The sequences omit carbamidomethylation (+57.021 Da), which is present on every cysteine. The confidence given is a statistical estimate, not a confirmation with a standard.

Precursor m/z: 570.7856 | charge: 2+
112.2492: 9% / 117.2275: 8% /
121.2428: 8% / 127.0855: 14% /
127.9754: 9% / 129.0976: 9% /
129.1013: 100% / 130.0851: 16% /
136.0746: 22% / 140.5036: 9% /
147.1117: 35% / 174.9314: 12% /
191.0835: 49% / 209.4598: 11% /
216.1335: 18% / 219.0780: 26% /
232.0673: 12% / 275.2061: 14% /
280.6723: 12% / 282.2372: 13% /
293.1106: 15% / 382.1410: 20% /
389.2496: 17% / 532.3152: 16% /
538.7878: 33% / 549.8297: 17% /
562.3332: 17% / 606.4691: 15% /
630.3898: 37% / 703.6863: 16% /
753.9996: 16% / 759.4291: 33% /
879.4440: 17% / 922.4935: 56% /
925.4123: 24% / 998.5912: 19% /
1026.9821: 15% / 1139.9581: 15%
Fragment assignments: y1 at 147.1117; y2 at 275.2061; y3 at 389.2496; y5 at 630.3898; y6 at 759.4291; y7 at 922.4935; b2 at 219.0780; b3 at 382.1410; y1-H2O at 129.1013; y1-NH3 at 130.0851; a2 at 191.0835; parent-CH4SO(2+) at 538.7878; internal YE at 293.1106; imm Y at 136.0746
First choice: M(+15.99)AYEIQNKK
Confidence: 99%
Elemental formula: C49H81N13O16S
Precursor error: -6.9 ppm
Share of listed intensity explained: 59%
From protein: Small ribosomal subunit protein bS6 (rpsF, A5FE77)
Residues the ladder does not order: M1-A2, I5-Q6

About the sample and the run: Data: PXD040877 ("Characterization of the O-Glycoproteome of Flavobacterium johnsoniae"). Derived from Flavobacterium johnsoniae UW101. Recorded for this sample: strain: UW101; material: soluble fraction; extract: SDS-PAGE gel bands, trypsin digest. Enzyme used for proteolysis: trypsin. These spectra were measured on Orbitrap Fusion Lumos.